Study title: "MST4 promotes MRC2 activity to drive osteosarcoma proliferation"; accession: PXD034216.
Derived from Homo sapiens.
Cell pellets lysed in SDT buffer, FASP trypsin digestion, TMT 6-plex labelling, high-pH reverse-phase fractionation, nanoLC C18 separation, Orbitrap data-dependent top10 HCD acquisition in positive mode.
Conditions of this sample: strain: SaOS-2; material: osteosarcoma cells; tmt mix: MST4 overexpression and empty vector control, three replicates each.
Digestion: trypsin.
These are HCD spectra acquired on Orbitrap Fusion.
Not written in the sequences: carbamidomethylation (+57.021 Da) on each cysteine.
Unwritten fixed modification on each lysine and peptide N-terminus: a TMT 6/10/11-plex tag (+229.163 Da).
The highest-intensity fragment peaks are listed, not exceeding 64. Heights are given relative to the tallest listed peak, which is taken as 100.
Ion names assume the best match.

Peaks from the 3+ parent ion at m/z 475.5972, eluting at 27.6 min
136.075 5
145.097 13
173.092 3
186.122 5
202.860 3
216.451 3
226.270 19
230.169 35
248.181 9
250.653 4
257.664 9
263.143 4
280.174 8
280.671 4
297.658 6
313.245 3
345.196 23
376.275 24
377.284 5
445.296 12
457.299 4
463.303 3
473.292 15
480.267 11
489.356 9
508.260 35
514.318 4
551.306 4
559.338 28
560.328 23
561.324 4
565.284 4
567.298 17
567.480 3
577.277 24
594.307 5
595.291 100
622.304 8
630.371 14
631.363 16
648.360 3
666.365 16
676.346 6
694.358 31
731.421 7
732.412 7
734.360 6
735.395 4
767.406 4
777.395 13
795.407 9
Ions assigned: 376.275 -> y1, 445.296 -> y2, 559.338 -> y3, 280.174 -> y3 2+, 630.371 -> y4, 731.421 -> y5, 345.196 -> b1, 508.260 -> b2, 595.291 -> b3, 694.358 -> b4, 795.407 -> b5, 577.277 -> b3-H2O, 676.346 -> b4-H2O, 777.395 -> b5-H2O, 480.267 -> a2, 567.298 -> a3, 666.365 -> a4, 145.097 -> int(TA-CO), 173.092 -> int(TA), 136.075 -> imm(Y), 230.169 -> tag ion
Best candidate: DYSVTANS[Dehydrated]K, 85%
Mods: dehydration on S8 | Chemical formula: C57[13C]8H103N13[15N]2O20 | Calculated monoisotopic mass: 1423.7713 Da | Precursor mass error: -1.1 ppm | Intensity explained: 69% | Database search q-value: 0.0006 | Protein: L-lactate dehydrogenase B chain (LDHB, P07195) | Location: 83-91